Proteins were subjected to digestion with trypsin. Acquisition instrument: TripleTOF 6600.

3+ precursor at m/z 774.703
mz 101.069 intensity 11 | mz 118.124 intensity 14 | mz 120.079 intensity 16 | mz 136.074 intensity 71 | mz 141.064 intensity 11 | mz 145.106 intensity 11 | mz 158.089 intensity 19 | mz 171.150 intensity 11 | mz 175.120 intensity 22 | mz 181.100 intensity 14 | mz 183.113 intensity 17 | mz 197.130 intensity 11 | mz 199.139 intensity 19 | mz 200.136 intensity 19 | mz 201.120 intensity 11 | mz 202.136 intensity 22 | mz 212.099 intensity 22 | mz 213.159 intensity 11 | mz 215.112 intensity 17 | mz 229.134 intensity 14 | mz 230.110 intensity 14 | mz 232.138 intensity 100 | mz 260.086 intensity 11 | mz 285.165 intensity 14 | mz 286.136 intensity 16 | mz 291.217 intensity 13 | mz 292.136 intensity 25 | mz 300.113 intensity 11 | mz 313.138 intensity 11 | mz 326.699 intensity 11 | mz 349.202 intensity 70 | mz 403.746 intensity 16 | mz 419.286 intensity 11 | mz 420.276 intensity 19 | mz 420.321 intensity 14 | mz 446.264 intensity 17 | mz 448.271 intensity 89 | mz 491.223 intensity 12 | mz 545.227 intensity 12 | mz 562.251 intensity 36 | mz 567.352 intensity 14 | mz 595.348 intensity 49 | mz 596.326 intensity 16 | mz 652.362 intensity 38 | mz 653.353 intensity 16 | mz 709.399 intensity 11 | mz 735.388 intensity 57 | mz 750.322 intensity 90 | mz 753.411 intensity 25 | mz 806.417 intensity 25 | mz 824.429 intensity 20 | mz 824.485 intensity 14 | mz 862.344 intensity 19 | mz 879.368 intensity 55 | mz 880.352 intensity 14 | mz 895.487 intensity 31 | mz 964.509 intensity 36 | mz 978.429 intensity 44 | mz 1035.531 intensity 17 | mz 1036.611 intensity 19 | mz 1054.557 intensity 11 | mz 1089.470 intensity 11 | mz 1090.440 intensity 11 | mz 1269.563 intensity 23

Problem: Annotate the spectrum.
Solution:
F immonium 120.079
Y immonium 136.074
y1 175.120
y2-NH3 215.112
y2 232.138
b2 349.202
a3 420.276
b3 448.271
y5 491.223
y6-NH3 545.227
y6 562.251
b5 652.362
b6-H2O 735.388
y8 750.322
b6 753.411
b7 824.429
y9-NH3 862.344
y9 879.368
b8 895.487
b9-H2O 964.509
y10 978.429
b10-H2O 1035.531
y11-NH3 1089.470
y12 1269.563

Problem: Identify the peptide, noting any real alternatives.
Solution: (itraq4)-GFVFGTAASAYQVEGMASGDGR (confidence 99%)

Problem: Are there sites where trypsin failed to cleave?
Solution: None were missed.

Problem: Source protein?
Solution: Glycoside hydrolase, family 1 (COLO4_22315, A0A1R3IMX0), residues 44 to 65.